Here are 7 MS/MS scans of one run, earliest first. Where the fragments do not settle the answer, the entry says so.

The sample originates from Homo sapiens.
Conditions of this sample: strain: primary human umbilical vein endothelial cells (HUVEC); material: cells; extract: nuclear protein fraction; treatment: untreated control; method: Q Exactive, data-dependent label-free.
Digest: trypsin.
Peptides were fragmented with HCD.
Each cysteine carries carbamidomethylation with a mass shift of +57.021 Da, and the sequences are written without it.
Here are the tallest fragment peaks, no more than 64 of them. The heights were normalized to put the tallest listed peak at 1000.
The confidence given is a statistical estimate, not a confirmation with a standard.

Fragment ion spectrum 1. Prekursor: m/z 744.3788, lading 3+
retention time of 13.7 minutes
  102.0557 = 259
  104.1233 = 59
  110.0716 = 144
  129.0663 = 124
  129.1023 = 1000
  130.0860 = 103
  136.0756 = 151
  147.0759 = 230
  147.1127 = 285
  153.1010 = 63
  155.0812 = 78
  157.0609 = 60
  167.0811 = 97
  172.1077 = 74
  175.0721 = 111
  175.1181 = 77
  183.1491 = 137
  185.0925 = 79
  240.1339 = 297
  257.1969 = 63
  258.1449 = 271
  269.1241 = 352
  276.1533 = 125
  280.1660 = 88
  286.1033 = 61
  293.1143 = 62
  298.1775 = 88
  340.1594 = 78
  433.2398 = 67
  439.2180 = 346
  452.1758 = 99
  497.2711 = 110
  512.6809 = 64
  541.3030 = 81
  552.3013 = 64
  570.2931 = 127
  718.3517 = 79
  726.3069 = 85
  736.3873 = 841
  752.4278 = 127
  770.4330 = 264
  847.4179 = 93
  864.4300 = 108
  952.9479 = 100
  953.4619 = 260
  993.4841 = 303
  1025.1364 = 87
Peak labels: 147.11 (y1+), 276.15 (y2+), 439.22 (y3+), 552.30 (y4+), 736.39 (y6+), 993.48 (y8+), 175.07 (b2+), 770.43 (b7+), 129.10 (y1-H2O+), 130.09 (y1-NH3+), 258.14 (y2-H2O+), 847.42 (y7-NH3+), 157.06 (b2-H2O+), 286.10 (b3-H2O+), 752.43 (b7-H2O+), 147.08 (a2+), 155.08 (int(PG)), 167.08 (int(PS-H2O)), 185.09 (int(PS)), 257.20 (int(KK)), 269.12 (int(PGN)), 280.17 (int(PSL-H2O)), 293.11 (int(YE)), 298.18 (int(PSL)), 340.16 (int(PGNA)), 102.06 (imm(E)), 136.08 (imm(Y))
Best match: SSEKKPLPGNAEEQPSLYEK 0.90
Calculated mass: 2230.1117 Da
Cleavages seen: 8 of 19
Observed mass: 2230.115 Da

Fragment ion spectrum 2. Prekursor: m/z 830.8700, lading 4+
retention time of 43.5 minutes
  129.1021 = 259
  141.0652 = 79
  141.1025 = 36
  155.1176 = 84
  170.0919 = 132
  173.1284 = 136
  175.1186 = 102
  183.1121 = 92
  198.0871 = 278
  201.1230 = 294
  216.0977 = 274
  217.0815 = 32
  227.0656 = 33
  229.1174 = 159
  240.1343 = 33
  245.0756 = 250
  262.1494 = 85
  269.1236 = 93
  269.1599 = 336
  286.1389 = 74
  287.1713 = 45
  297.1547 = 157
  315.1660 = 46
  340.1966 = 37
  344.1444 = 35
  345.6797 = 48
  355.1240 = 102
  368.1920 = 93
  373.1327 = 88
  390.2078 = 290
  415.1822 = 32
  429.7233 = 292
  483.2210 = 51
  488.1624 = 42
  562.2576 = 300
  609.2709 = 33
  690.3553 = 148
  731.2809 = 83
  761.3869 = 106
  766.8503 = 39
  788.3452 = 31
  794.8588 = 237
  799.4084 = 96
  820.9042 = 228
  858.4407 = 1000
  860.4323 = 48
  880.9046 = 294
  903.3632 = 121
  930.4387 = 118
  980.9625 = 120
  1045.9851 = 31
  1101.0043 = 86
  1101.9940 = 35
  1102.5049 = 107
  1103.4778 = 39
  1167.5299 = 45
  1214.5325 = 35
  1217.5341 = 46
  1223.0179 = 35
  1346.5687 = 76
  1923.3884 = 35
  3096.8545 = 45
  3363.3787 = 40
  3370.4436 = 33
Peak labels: 175.12 (y1+), 262.15 (y2+), 390.21 (y3+), 562.26 (y5+), 690.36 (y6+), 345.68 (y6++), 761.39 (y7+), 858.44 (y8+), 429.72 (y8++), 1102.50 (y10+), 1217.53 (y11+), 609.27 (y11++), 1346.57 (y12+), 794.86 (y15++), 880.90 (y17++), 930.44 (y18++), 980.96 (y19++), 1167.53 (y22++), 216.10 (b3+), 315.17 (b4+), 1101.00 (y21-H2O++), 198.09 (b3-H2O+), 297.15 (b4-H2O+), 368.19 (b5-H2O+), 483.22 (b6-H2O+), 287.17 (a4+), 173.13 (int(TV-CO)), 183.11 (int(TV-H2O)), 201.12 (int(TV)), 217.08 (int(DE-CO)), 227.07 (int(DE-H2O)), 229.12 (int(DL)), 245.08 (int(DE)), 286.14 (int(VAD)), 344.14 (int(DLD)), 415.18 (int(ADLD))
Best match: GGTVADLDEQ(+0.98)DEETVTAGGKEDEDPAKGDQSR 0.55 / GGTVADLDEQDEETVTAGGKEDEDPAKGDQSR via the M+1 peak 0.45
Either deamidation, or the instrument picked a heavier isotope.
Observed mass: 3319.451 Da

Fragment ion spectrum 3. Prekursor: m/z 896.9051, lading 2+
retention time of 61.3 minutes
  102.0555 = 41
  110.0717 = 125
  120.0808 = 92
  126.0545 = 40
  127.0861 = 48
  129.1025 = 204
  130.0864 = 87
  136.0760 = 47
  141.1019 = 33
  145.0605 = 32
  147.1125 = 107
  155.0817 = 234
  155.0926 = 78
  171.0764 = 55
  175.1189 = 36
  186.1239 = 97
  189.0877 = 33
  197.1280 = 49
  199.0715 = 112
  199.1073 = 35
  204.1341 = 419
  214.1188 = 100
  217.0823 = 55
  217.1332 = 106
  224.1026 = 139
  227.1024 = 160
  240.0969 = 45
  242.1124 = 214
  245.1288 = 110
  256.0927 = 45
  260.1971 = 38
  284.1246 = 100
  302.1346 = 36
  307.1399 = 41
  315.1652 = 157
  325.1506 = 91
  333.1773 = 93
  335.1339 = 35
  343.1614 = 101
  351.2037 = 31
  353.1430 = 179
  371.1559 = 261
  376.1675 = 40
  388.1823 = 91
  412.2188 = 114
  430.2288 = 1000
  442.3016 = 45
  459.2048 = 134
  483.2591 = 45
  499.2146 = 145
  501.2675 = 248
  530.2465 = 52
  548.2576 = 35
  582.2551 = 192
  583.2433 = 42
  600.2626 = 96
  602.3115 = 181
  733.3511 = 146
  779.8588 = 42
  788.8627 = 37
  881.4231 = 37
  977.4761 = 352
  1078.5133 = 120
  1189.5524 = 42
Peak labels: 147.11 (y1+), 204.13 (y2+), 333.18 (y3+), 430.23 (y4+), 501.27 (y5+), 602.31 (y6+), 733.35 (y7+), 977.48 (y9+), 1078.51 (y10+), 788.86 (y15++), 217.08 (b2+), 371.16 (b4+), 129.10 (y1-H2O+), 130.09 (y1-NH3+), 186.12 (y2-H2O+), 315.17 (y3-H2O+), 412.22 (y4-H2O+), 483.26 (y5-H2O+), 1189.55 (y11-NH3+), 779.86 (y15-H2O++), 199.07 (b2-H2O+), 353.14 (b4-H2O+), 102.06 (a1+), 189.09 (a2+), 343.16 (a4+), 127.09 (int(PG-CO)), 145.06 (int(GS)), 155.08 (int(PG)), 199.11 (int(TP)), 217.13 (int(PF-CO)), 224.10 (int(SPG-H2O)), 227.10 (int(PE)), 242.11 (int(SPG)), 245.13 (int(PF)), 284.12 (int(PEG)), 376.17 (int(PFM)), 499.21 (int(PGSEQ)), 600.26 (int(PGSEQT)), 120.08 (imm(F))
Best match: ESPGSEQTPFMTAPEGK 0.99
Calculated mass: 1791.7985 Da
Cleavages seen: 11 of 16
Observed mass: 1791.796 Da

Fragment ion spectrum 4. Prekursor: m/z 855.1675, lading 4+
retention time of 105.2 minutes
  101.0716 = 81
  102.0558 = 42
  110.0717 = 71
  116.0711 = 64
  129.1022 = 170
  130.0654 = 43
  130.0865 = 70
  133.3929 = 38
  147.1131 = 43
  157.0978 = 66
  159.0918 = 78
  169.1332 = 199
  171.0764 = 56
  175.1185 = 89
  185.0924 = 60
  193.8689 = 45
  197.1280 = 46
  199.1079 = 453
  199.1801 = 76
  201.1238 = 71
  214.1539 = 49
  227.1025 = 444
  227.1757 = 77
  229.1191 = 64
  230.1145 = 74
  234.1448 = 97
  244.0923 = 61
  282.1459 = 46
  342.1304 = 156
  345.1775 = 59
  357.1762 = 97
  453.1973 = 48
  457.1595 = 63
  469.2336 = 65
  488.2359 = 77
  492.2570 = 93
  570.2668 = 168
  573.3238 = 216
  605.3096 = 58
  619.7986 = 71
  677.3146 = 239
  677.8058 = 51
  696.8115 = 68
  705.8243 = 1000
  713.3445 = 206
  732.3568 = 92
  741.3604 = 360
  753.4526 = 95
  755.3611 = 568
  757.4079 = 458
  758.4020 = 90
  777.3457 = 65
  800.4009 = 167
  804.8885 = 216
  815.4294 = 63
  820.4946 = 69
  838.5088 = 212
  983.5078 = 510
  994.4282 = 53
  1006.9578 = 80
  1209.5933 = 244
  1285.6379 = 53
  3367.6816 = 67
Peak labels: 147.11 (y1+), 234.14 (y2+), 573.32 (y5+), 757.41 (y7+), 983.51 (y9+), 492.26 (y9++), 1209.59 (y11+), 605.31 (y11++), 800.40 (b7+), 469.23 (b8++), 570.27 (b10++), 619.80 (b11++), 677.31 (b12++), 705.82 (b13++), 755.36 (b14++), 804.89 (b15++), 1006.96 (b19++), 129.10 (y1-H2O+), 130.09 (y1-NH3+), 345.18 (y3-H2O+), 696.81 (b13-H2O++), 157.10 (int(GV)), 169.13 (int(PV-CO)), 185.09 (int(PS)), 197.13 (int(PV)), 199.11 (int(PE-CO)), 201.12 (int(VT)), 227.10 (int(PE)), 282.15 (int(PSP)), 453.20 (int(PEPE)), 101.07 (imm(Q)), 102.06 (imm(E)), 110.07 (imm(H))
Best match: RAPQAFEHSDVDGVVTSTDPVPEPEPSPLESK 0.90
Calculated mass: 3416.6372 Da
Cleavages seen: 15 of 31
Observed mass: 3416.641 Da

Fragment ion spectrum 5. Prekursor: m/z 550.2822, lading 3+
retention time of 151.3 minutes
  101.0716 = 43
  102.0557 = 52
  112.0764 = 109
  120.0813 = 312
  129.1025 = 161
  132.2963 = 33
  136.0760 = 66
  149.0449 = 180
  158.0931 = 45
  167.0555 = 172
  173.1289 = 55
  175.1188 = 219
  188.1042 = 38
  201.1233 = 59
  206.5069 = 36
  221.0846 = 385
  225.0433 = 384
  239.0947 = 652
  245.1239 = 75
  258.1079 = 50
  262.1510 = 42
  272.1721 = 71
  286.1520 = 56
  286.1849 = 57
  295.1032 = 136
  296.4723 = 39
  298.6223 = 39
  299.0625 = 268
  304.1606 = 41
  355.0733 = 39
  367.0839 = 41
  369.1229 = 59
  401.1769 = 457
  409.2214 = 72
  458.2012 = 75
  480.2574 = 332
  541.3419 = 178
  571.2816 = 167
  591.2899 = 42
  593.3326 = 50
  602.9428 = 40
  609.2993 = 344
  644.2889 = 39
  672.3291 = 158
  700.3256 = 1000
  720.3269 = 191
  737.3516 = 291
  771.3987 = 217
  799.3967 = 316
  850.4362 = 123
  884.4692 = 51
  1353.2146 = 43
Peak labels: 175.12 (y1+), 262.15 (y2+), 409.22 (y3+), 480.26 (y4+), 609.30 (y5+), 737.35 (y6+), 850.44 (y7+), 286.15 (b2+), 401.18 (b3+), 458.20 (b4+), 571.28 (b5+), 700.33 (b6+), 799.40 (b7+), 158.09 (y1-NH3+), 245.12 (y2-NH3+), 591.29 (y5-H2O+), 720.33 (y6-NH3+), 672.33 (a6+), 771.40 (a7+), 258.11 (int(QE)), 101.07 (imm(Q)), 102.06 (imm(E)), 120.08 (imm(F))
Best match: REN(+0.98)GLEVLQEAFSR 0.99
Calculated mass: 1647.8216 Da
Cleavages seen: 12 of 13
Observed mass: 1647.825 Da

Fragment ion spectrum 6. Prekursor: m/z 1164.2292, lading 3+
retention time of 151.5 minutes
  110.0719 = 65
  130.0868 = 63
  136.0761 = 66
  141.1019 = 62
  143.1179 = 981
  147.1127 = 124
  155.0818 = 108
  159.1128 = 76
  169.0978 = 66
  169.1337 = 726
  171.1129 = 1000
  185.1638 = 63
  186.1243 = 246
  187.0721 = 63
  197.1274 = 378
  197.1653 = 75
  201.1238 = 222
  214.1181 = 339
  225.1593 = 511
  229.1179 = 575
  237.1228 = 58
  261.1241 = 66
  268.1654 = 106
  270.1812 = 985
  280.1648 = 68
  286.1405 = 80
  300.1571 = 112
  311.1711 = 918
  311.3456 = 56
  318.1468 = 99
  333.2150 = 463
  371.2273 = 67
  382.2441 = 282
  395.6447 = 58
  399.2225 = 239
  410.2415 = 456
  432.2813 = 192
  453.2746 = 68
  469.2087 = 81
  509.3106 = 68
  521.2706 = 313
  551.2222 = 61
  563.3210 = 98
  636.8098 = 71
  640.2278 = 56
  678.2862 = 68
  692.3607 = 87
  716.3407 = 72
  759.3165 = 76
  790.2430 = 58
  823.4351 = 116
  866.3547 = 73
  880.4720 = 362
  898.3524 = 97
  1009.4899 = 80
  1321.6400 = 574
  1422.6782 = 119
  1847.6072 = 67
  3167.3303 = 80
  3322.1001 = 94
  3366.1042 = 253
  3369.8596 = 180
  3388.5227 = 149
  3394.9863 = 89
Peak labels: 147.11 (y1+), 333.22 (y3+), 432.28 (y4+), 563.32 (y5+), 823.44 (y7+), 1009.49 (y9+), 1321.64 (y12+), 1422.68 (y13+), 171.11 (b2+), 270.18 (b3+), 399.22 (b4+), 130.09 (y1-NH3+), 692.36 (b7-NH3+), 143.12 (a2+), 371.23 (a4+), 155.08 (int(GP)), 169.13 (int(PV-CO)), 186.12 (int(VN-CO)), 187.07 (int(EG)), 197.13 (int(PV)), 201.12 (int(TV)), 214.12 (int(VN)), 229.12 (int(VE)), 261.12 (int(PY)), 286.14 (int(TPS)), 311.17 (int(PVN)), 318.15 (int(GPY)), 410.24 (int(PVNV)), 509.31 (int(PVNVV)), 110.07 (imm(H)), 136.08 (imm(Y))
Best match: GLVEPVNVVDN(+0.98)GDGTHTVTYTPSQEGPYMVSVK 0.65 / GLVEPVN(+0.98)VVDNGDGTHTVTYTPSQEGPYMVSVK 0.20 / something unlisted 0.15
Too few site-determining ions to place the modification firmly.
Observed mass: 3489.666 Da

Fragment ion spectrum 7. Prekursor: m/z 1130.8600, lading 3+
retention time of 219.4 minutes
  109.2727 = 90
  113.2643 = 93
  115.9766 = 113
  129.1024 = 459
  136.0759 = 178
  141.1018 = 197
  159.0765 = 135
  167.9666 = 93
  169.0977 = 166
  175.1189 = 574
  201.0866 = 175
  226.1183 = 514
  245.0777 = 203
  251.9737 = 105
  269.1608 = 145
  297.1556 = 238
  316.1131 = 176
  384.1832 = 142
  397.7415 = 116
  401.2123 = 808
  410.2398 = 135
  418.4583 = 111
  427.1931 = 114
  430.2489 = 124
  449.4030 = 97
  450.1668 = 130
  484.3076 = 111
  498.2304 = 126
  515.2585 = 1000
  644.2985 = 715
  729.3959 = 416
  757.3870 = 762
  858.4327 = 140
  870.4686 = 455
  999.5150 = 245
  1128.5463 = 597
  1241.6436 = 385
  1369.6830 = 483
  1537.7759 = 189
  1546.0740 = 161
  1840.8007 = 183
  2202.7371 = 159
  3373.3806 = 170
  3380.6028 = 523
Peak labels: 175.12 (y1+), 401.21 (y3+), 515.26 (y4+), 644.30 (y5+), 757.39 (y6+), 870.47 (y7+), 999.52 (y8+), 1128.55 (y9+), 1241.64 (y10+), 1369.68 (y12+), 1537.78 (y14+), 430.25 (b4+), 729.40 (b7+), 858.43 (b8+), 384.18 (y3-NH3+), 498.23 (y4-NH3+), 141.10 (int(PA-CO)), 159.08 (int(SA)), 169.10 (int(PA)), 201.09 (int(AE)), 226.12 (int(PAG)), 245.08 (int(DE)), 297.16 (int(PAGA)), 316.11 (int(AED)), 410.24 (int(PAGAL)), 136.08 (imm(Y))
Best match: KMAVDALEYDESAEDANPAGALEEILENPER via the M+1 peak 0.70 / KMAVDALEYDESAEDAN(+0.98)PAGALEEILENPER 0.20
Either deamidation, or the instrument picked a heavier isotope.
Observed mass: 3389.558 Da (M+1 peak)